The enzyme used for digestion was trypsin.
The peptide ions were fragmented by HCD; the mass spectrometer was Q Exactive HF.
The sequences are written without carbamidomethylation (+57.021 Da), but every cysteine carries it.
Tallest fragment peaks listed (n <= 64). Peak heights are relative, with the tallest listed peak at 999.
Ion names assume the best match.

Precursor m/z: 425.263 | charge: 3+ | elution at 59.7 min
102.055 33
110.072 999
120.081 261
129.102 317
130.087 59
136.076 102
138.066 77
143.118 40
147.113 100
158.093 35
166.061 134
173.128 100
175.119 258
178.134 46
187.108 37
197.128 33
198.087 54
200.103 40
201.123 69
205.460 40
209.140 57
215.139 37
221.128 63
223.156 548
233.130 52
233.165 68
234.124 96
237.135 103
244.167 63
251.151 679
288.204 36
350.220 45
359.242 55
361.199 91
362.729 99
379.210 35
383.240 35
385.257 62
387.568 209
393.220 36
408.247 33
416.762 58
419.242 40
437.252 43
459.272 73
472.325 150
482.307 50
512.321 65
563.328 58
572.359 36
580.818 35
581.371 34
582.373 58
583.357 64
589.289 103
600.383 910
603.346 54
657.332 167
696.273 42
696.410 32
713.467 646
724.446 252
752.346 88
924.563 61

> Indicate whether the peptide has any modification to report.
No, none.

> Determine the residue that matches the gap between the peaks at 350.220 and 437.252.
That is a gap of 87.032, so it matches serine (S) (residue mass 87.032).

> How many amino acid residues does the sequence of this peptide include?
Its length is 11 residues.

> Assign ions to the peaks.
ion	m/z
y1	147.113
y2	244.167
y6	724.446
y6++	362.729
y8	924.563
y9++	512.321
y10+++	387.568
b2	251.151
b3	350.220
b4	437.252
b8++	459.272
y1-H2O	129.102
y1-NH3	130.087
b4-H2O	419.242
a2	223.156
Imm-H	110.072

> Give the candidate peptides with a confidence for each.
IHVSIPNRIPK
Posterior probability: 99%